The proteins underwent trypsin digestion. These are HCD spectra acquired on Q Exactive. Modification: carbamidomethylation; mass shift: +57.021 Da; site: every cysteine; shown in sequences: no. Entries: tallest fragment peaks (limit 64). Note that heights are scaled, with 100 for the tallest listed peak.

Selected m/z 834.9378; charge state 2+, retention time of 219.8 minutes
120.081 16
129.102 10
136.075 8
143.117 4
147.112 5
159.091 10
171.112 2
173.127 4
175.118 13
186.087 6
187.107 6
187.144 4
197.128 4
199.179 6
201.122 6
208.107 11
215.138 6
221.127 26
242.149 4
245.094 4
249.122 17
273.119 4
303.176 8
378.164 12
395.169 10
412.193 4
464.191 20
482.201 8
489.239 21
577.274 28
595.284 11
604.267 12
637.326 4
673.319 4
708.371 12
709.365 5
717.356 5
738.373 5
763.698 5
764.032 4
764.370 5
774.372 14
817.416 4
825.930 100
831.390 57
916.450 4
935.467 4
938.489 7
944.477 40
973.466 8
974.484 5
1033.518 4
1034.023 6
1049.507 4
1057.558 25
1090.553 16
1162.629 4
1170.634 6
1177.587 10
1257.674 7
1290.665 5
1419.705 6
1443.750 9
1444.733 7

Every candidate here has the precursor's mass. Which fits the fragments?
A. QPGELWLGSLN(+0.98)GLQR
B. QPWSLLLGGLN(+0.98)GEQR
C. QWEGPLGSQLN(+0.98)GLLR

B fits best. Matched fragment ions of the b and y series: 4 for A, 13 for B and 1 for C.

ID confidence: almost certain
Marked peaks: {"internal-LG-CO": 143.117, "imm. W": 159.091, "internal-LG": 171.112, "internal-SL-CO": 173.127, "y1": 175.118, "internal-SL": 201.122, "b2-H2O": 208.107, "y2": 303.176, "b3-NH3": 395.169, "b3": 412.193, "b4-NH3": 482.201, "y4": 489.239, "b5-NH3": 595.284, "y5": 604.267, "b6-NH3": 708.371, "y6": 717.356, "y7": 774.372, "precursor-H2O 2+": 825.930, "y8": 831.390, "y9": 944.477, "y10": 1057.558, "b11-H2O": 1162.629, "y11": 1170.634, "y12": 1257.674, "y13": 1443.750}